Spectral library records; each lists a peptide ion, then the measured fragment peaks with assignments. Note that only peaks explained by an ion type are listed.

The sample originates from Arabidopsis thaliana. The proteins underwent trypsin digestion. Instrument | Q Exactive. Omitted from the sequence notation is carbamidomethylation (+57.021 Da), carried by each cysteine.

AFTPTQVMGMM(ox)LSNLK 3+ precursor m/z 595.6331
120.082[100%] "immonium F"
129.103[43%] "y1-H2O"
130.087[15%] "y1-NH3"
147.114[19%] "y1"
191.119[47%] "a2"
219.114[30%] "b2"
309.158[10%] "internal-PTQ-H2O"
320.163[10%] "b3"
327.168[20%] "internal-PTQ"
426.239[13%] "internal-PTQV"
461.274[23%] "y4"
574.359[24%] "y5"
628.314[13%] "b6-H2O"
721.394[22%] "y6"
727.379[16%] "b7-H2O"
745.380[9%] "b7"
1040.503[16%] "y9"
How sure: strong

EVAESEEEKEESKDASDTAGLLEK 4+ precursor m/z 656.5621
129.103[91%] "y1-H2O"
130.087[15%] "y1-NH3"
147.114[41%] "y1"
155.082[12%] "internal-TA-H2O"
173.092[47%] "internal-TA"
189.088[9%] "internal-ES-CO"
201.124[100%] "a2"
211.108[27%] "b2-H2O"
217.082[23%] "internal-ES"
229.119[15%] "b2"
258.147[36%] "y2-H2O"
276.157[32%] "y2"
282.145[14%] "b3-H2O"
346.125[10%] "internal-ESE"
389.240[28%] "y3"
559.344[52%] "y5"
630.380[26%] "y6"
667.833[9%] "y13(2+)"
731.429[27%] "y7"
732.338[41%] "y20(3+)"
775.351[12%] "y21(3+)"
796.888[11%] "y15(2+)"
799.035[29%] "y22(3+)"
846.462[13%] "y8"
933.482[34%] "y9"
989.965[10%] "y18(2+)"
1004.521[25%] "y10"
1098.017[11%] "y20(2+)"
1098.510[27%] "y20(2+) isotope"
1119.561[30%] "y11"
How sure: very strong

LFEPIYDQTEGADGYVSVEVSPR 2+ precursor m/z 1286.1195
120.082[14%] "immonium F"
175.120[18%] "y1"
183.150[42%] "internal-PI-CO"
211.145[40%] "internal-PI"
233.166[42%] "a2"
261.161[40%] "b2"
272.173[39%] "y2"
277.120[10%] "internal-FE"
359.205[65%] "y3"
390.205[17%] "b3"
407.157[9%] "internal-YDQ"
458.274[42%] "y4"
487.253[15%] "b4"
489.237[52%] "internal-PIYD"
587.318[73%] "y5"
600.342[11%] "b5"
617.296[24%] "internal-PIYDQ"
686.389[20%] "y6"
763.407[11%] "b6"
773.420[94%] "y7"
872.491[42%] "y8"
1035.553[14%] "y9"
1083.019[9%] "y20-NH3(2+)"
1091.522[20%] "y20(2+)"
1092.571[100%] "y10"
1207.601[55%] "y11"
1278.637[24%] "y12"
1335.661[98%] "y13"
1446.684[10%] "y14-H2O"
1464.704[52%] "y14"
1565.753[61%] "y15"
1676.785[19%] "y16-NH3"
1693.813[28%] "y16"
1808.850[50%] "y17"
1971.912[43%] "y18"
2182.051[12%] "y20"
How sure: very strong

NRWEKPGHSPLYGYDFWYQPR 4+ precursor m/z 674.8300
120.082[31%] "immonium F"
158.093[7%] "y1-NH3"
159.093[33%] "immonium W"
175.120[7%] "y1"
255.147[5%] "y2-NH3"
272.173[12%] "y2"
389.184[100%] "internal-YQP"
400.233[13%] "y3"
563.297[53%] "y4"
586.276[5%] "b4"
651.846[6%] "b11(2+)"
652.344[7%] "b11(2+) isotope"
749.376[28%] "y5"
761.886[13%] "b13(2+)"
896.442[18%] "y6"
900.933[22%] "b15(2+)"
974.461[14%] "b16(2+)"
1011.472[7%] "y7"
How sure: very strong

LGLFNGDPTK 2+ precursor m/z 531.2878
120.082[71%] "immonium F"
129.103[37%] "y1-H2O"
130.087[21%] "y1-NH3"
143.119[18%] "a2"
147.114[33%] "y1"
171.113[30%] "b2"
284.199[14%] "b3"
327.206[12%] "y3-H2O"
345.215[100%] "y3"
517.265[18%] "y5"
545.315[6%] "b5"
614.280[11%] "y6-NH3"
631.308[48%] "y6"
778.375[71%] "y7"
891.456[10%] "y8"
948.483[54%] "y9"
How sure: very strong